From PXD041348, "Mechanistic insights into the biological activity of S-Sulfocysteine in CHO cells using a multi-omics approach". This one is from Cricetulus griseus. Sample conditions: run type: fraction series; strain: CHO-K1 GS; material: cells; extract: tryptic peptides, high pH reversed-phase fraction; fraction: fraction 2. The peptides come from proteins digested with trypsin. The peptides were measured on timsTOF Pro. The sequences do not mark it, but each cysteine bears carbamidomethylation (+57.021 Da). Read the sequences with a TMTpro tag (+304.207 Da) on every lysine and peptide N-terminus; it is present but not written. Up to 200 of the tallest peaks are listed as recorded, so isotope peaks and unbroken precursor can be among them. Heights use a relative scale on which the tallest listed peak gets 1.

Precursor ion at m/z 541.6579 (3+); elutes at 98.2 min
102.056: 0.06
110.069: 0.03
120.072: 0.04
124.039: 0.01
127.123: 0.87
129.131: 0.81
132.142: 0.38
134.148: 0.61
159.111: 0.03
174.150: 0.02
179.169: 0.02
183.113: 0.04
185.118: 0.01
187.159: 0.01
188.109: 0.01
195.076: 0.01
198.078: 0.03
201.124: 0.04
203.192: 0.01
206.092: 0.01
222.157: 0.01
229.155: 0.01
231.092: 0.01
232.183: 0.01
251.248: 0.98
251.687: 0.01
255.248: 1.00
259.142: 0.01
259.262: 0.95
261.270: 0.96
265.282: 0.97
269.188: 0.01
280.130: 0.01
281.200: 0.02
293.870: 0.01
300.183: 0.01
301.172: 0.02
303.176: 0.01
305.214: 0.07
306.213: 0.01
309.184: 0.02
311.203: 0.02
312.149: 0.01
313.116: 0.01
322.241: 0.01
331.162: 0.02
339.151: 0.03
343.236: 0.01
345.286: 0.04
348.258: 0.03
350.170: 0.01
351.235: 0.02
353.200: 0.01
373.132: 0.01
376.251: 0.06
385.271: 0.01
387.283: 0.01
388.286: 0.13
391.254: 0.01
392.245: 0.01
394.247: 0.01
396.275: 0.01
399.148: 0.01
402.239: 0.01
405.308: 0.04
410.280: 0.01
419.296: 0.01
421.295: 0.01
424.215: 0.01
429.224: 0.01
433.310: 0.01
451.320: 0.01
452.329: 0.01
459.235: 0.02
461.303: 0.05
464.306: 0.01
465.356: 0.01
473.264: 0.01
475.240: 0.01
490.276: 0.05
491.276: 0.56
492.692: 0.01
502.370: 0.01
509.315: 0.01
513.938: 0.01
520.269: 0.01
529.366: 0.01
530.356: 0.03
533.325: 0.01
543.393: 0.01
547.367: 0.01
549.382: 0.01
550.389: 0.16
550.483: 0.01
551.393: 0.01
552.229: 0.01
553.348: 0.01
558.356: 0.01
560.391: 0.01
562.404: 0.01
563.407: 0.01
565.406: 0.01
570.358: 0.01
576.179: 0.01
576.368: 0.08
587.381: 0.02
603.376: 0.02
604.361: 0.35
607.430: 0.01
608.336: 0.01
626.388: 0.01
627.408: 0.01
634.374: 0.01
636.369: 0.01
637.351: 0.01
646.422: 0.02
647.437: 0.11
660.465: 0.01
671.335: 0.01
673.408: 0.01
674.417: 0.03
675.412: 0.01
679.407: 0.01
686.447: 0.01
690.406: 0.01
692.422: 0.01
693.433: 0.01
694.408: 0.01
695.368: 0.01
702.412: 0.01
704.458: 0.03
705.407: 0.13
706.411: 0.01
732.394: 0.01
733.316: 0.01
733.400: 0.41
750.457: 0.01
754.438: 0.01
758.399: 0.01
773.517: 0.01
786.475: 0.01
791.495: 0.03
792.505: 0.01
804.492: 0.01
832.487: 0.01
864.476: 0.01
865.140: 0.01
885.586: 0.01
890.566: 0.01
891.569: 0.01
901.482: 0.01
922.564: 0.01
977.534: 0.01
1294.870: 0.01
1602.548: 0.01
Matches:
  ADIEVSGPKV: firm
Molecular formula: C60[13C]14H125N13[15N]4O22; Monoisotopic mass: 1621.9536 Da; Intensity explained: 44%; Cleavages seen: 8 of 9; Termini: one end was not made by the enzyme; Order not fixed by the main ion series: K9-V10
Peak annotations: 550.389 y2, 647.437 y3, 704.458 y4, 791.495 y5, 890.566 y6, 376.251 b1, 491.276 b2, 604.361 b3, 733.400 b4, 832.487 b5, 686.447 y4-H2O, 473.264 b2-H2O, 901.482 b6-H2O, 348.258 a1, 576.368 a3, 705.407 a4, 587.381 int(GPK), 674.417 int(SGPK), 102.056 imm E, 305.214 cleaved tag, 127.123 reporter ion, 129.131 reporter ion, 132.142 reporter ion, 134.148 reporter ion, 551.393 y2 M+1, 706.411 a4 M+1, 792.505 y5 M+1, 891.569 y6 M+1